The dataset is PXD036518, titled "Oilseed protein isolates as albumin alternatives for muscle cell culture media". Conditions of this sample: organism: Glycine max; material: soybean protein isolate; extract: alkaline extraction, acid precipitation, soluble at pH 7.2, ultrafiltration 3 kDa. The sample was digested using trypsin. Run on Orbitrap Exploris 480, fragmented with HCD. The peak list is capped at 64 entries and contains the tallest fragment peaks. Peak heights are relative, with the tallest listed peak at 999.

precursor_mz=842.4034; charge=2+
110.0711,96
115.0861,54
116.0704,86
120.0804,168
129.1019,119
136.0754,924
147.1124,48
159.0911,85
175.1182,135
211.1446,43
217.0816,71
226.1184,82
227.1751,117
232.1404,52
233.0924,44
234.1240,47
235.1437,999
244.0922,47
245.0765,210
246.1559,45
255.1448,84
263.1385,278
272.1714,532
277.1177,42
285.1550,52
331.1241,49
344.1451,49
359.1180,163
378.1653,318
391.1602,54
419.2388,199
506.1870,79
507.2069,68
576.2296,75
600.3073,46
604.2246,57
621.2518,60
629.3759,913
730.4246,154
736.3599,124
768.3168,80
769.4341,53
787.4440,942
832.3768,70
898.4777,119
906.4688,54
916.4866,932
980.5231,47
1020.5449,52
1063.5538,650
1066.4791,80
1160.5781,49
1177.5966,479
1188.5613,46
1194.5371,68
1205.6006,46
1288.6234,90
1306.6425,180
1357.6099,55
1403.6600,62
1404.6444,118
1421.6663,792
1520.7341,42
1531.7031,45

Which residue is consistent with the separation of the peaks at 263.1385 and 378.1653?
Between the peaks lies a gap of 115.0268, matching aspartate (D), for which the residue mass is 115.0269.

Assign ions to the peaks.
a2: 235.1437
y7: 787.4440
y8: 916.4866
imm(Y): 136.0754
y5: 629.3759
y12: 1421.6663
y9: 1063.5538
y2: 272.1714
y10: 1177.5966
b3: 378.1653
b2: 263.1385
int DE: 245.0765
y3: 419.2388
y11: 1306.6425
imm(F): 120.0804
int DEN: 359.1180
y6: 730.4246
y1: 175.1182
y8-H2O: 898.4777
y12-NH3: 1404.6444
y11-H2O: 1288.6234
y2-NH3: 255.1448
b6: 768.3168
int DENF: 506.1870
int DE-CO: 217.0816
b4: 507.2069
y12-H2O: 1403.6600
b5: 621.2518
b5-NH3: 604.2246
int ENF: 391.1602
y7-H2O: 769.4341
int VDE: 344.1451
y10-NH3: 1160.5781
int EN: 244.0922
int PL: 211.1446
int FE: 277.1177
y13: 1520.7341

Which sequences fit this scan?
- YVDENFEGTPLFPR, 99%

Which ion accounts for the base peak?
At m/z 235.1437: a2, corresponding to the first 2 residues (YV), charge 1+, minus CO.